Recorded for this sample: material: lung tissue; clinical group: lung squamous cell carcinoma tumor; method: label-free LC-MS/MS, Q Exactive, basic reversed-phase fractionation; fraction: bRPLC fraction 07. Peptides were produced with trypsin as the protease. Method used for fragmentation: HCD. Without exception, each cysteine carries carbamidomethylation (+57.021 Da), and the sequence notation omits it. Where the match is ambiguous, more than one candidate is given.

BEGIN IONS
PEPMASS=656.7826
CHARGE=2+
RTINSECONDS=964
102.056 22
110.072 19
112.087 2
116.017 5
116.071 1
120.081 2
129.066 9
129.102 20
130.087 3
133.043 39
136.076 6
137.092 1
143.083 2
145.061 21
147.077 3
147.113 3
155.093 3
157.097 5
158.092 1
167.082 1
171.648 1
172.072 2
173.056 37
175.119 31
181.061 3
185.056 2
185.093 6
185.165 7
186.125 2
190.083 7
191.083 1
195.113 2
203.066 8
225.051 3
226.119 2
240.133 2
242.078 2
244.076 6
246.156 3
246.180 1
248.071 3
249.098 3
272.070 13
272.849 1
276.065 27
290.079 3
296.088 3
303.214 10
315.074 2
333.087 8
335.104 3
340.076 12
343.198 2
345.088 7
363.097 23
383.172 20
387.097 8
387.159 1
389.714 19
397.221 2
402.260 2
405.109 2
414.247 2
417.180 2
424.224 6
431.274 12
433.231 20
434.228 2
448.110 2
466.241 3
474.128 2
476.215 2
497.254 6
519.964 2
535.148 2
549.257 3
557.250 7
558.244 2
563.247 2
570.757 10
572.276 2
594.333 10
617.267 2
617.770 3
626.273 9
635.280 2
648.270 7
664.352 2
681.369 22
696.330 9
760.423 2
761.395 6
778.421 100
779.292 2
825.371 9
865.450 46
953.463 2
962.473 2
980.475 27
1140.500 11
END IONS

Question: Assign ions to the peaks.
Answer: y1 = 175.119, y2 = 303.214, y3 = 431.274, y4 = 594.333, y5 = 681.369, y6 = 778.421, y6^2 = 389.714, y7 = 865.450, y7^2 = 433.231, y8 = 980.475, y9 = 1140.500, y9^2 = 570.757, b1 = 173.056, b2 = 333.087, b3 = 448.110, b4 = 535.148, y1-NH3 = 158.092, y3-NH3 = 414.247, y5-NH3 = 664.352, y6-H2O = 760.423, y6-NH3 = 761.395, y7-H2O^2 = 424.224, y8-H2O = 962.473, b2-H2O = 315.074, a1 = 145.061, parent-NH3^2 = 648.270, internal-SP-CO = 157.097, internal-SP-H2O = 167.082, internal-DS-H2O = 185.056, internal-SP = 185.093, internal-DS = 203.066, internal-CD-CO = 248.071, internal-CD = 276.065, internal-CDS-H2O = 345.088, internal-CDS = 363.097, internal-PSYQ = 476.215, imm. E = 102.056, imm. R-NH3 = 112.087, imm. C(cam) = 133.043, imm. Y = 136.076

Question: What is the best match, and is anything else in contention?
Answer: [Carbamyl]-ECDSPSYQKR (0.99)

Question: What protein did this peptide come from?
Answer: Cancer/testis antigen family 45 member A1 (CT45A1, Q5HYN5), residues 21 to 30; it is shared, with other genes numbering 8.